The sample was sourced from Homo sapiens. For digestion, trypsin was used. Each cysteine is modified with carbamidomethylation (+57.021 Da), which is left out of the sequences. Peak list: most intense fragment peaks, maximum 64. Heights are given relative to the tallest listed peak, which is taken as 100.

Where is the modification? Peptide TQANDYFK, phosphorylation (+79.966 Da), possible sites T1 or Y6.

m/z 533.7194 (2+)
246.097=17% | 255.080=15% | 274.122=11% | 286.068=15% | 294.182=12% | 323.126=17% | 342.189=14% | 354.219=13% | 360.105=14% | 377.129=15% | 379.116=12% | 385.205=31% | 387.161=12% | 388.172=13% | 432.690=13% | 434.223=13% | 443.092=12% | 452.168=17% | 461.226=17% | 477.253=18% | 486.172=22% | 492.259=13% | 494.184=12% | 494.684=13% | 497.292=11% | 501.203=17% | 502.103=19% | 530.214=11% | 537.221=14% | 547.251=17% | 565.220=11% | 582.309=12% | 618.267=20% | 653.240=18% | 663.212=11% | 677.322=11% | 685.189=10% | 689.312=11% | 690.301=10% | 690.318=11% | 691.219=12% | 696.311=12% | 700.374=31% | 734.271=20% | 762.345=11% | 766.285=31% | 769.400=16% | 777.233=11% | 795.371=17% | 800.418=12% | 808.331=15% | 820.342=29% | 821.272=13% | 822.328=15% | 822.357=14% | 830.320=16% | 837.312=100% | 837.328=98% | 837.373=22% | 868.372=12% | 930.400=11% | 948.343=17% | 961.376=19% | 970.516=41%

So it is Y6: TQANDY[Phospho]FK. The modification must be on Y6, not on T1, to fit y3 at 537.221, y5 at 766.285 and y6 at 837.312.

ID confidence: 0.98
Peak labels: [(837.312, "y6"), (766.285, "y5"), (948.343, "y7-NH3"), (537.221, "y3"), (294.182, "y2"), (530.214, "b5")]